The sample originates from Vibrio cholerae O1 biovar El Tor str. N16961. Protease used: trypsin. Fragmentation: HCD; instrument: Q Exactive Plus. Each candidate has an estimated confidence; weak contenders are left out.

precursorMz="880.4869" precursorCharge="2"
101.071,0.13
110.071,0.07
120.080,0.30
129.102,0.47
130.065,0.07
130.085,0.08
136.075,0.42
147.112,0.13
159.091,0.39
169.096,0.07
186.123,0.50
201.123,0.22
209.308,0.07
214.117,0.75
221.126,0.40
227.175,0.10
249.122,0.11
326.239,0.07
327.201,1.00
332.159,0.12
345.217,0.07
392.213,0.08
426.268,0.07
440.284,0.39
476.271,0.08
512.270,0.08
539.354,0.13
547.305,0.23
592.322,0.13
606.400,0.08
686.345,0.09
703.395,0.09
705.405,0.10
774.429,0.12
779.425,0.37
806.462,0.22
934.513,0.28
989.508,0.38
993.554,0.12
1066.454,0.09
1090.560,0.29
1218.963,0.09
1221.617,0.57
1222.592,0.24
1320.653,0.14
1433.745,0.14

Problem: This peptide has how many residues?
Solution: Residue count: 17.

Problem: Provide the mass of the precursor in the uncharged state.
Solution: A neutral mass of 1758.959 Da follows from (m/z − 1.00728) × 2.

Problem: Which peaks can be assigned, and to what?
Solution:
327.201,b3
214.117,b2
1221.617,y12
186.123,a2
129.102,y1-H2O
440.284,b4
989.508,y10
1090.560,y11
547.305,y5
201.123,internal TV
1320.653,y13
1433.745,y14
539.354,b5
147.112,y1
332.159,internal VMT
774.429,y8
227.175,internal IL
703.395,y7
476.271,y4
130.085,y1-NH3

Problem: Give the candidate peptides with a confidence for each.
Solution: NVILVMTTNAGVAETVK
Reliability: 99%

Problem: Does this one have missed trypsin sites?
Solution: The peptide contains none.

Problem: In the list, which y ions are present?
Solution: y1, y4, y5, y7, y8, y10, y11, y12, y13 and y14.

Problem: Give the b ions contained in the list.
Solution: b2, b3, b4 and b5.

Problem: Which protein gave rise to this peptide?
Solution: ATP-dependent Clp protease, ATP-binding subunit ClpA (VC_1144, Q9KSW2), residues 601 to 617.